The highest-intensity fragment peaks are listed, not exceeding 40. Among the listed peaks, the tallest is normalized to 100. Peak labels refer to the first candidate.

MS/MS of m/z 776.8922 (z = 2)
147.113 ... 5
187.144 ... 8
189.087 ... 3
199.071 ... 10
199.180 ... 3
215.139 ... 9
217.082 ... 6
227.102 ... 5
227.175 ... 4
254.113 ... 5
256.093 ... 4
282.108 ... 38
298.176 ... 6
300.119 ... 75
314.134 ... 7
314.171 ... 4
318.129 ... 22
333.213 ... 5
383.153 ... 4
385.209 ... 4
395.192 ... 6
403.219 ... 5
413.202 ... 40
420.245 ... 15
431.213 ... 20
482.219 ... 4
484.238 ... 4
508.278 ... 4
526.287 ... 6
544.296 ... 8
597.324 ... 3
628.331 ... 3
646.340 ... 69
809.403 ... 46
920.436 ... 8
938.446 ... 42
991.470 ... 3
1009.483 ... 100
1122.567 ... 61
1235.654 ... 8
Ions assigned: 147.113 y1, 187.144 internal-TL-CO, 189.087 a2, 199.071 b2-H2O, 199.180 internal-LL-CO, 215.139 internal-TL, 217.082 b2, 227.102 internal-PE, 227.175 internal-LL, 300.119 b3-H2O, 314.134 internal-PES, 314.171 internal-LAE, 318.129 b3, 333.213 y3, 403.219 y4-NH3, 413.202 b4-H2O, 420.245 y4, 431.213 b4, 526.287 b5-H2O, 544.296 b5, 597.324 b6-H2O, 628.331 y6-H2O, 646.340 y6, 809.403 y7, 920.436 y8-H2O, 938.446 y8, 991.470 y9-H2O, 1009.483 y9, 1122.567 y10, 1235.654 y11
Putative peptide: DTTLLAEYPESSVK
Chance of being right: 99%
Competing matches: none in contention
Mods: none
Theoretical neutral mass: 1551.7668 Da
Precursor error: +1.9 ppm
Bonds covered: 10 of 13
Source protein: Protein-lysine methyltransferase METTL21C (METTL21C, Q5VZV1)
Residues: 242-255
Species: Homo sapiens

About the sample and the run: Organism(s): Homo sapiens. These are HCD spectra.